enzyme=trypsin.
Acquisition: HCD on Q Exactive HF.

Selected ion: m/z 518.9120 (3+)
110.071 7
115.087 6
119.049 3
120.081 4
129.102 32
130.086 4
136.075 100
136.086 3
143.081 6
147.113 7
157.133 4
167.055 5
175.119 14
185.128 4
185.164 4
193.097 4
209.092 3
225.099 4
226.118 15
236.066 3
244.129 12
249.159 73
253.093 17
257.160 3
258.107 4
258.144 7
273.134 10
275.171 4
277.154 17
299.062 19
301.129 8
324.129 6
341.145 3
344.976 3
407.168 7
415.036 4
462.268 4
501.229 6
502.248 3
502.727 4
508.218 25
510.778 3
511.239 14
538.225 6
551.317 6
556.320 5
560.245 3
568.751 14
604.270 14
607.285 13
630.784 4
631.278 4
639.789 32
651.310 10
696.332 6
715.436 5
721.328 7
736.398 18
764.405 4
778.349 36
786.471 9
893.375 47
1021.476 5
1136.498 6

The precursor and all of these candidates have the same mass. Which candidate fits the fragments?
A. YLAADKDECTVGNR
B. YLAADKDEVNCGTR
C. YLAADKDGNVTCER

Best fit: C

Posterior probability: 99%
Marked peaks: 175.12 y1, 407.17 y3, 508.22 y4, 607.29 y5, 721.33 y6, 778.35 y7, 893.38 y8, 1021.48 y9, 511.24 y9 2+, 1136.50 y10, 568.75 y10 2+, 604.27 y11 2+, 639.79 y12 2+, 696.33 y13 2+, 277.15 b2, 502.73 y9-NH3 2+, 560.25 y10-NH3 2+, 630.78 y12-H2O 2+, 631.28 y12-NH3 2+, 249.16 a2, 115.09 AA-CO internal, 143.08 AA internal, 157.13 LA-CO internal, 185.13 LA internal, 244.13 DK internal, 258.11 AAD internal, 136.08 imm(Y)
Further peaks fit a co-eluting peptide: DHAVDLIQK (2+), giving 147.11 y1, 253.09 b2, 275.17 y2, 324.13 b3, 538.23 b5, 651.31 b6, 715.44 y6, 786.47 y7